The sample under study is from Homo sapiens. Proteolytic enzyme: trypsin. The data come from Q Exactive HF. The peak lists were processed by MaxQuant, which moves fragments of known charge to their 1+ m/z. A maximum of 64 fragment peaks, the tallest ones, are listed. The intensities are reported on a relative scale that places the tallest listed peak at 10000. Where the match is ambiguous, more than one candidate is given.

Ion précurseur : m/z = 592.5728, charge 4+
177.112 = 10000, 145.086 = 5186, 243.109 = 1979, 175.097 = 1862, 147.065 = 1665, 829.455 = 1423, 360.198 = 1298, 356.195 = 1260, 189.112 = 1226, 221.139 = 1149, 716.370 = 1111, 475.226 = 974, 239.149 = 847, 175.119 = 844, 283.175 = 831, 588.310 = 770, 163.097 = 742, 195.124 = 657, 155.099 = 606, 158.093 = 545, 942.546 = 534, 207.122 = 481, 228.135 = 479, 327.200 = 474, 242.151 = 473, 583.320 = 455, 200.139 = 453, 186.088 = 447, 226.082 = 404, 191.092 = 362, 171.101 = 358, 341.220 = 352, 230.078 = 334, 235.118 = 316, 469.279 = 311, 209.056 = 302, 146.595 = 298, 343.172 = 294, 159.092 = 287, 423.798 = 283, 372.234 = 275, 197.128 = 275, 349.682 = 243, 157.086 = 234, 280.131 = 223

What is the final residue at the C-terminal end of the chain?
R = arginine.

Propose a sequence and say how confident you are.
#1 NQILNLTTDNANILLQIDNAR | almost certain

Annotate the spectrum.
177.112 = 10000 n/a, 145.086 = 5186 n/a, 243.109 = 1979 b2, 175.097 = 1862 n/a, 147.065 = 1665 n/a, 829.455 = 1423 y7, 360.198 = 1298 y3, 356.195 = 1260 b3, 189.112 = 1226 n/a, 221.139 = 1149 n/a, 716.370 = 1111 y6, 475.226 = 974 y4, 239.149 = 847 n/a, 175.119 = 844 y1, 283.175 = 831 n/a, 588.310 = 770 y5, 163.097 = 742 n/a, 195.124 = 657 n/a, 155.099 = 606 n/a, 158.093 = 545 y1-NH3, 942.546 = 534 y8, 207.122 = 481 n/a, 228.135 = 479 n/a, 327.200 = 474 n/a, 242.151 = 473 n/a, 583.320 = 455 b5, 200.139 = 453 n/a, 186.088 = 447 n/a, 226.082 = 404 b2-NH3, 191.092 = 362 n/a, 171.101 = 358 n/a, 341.220 = 352 ILN internal, 230.078 = 334 n/a, 235.118 = 316 n/a, 469.279 = 311 b4, 209.056 = 302 n/a, 146.595 = 298 n/a, 343.172 = 294 y3-NH3, 159.092 = 287 n/a, 423.798 = 283 n/a, 372.234 = 275 n/a, 197.128 = 275 n/a, 349.682 = 243 y6-H2O++, 157.086 = 234 n/a, 280.131 = 223 n/a

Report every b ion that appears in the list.
b2, b3, b4 and b5.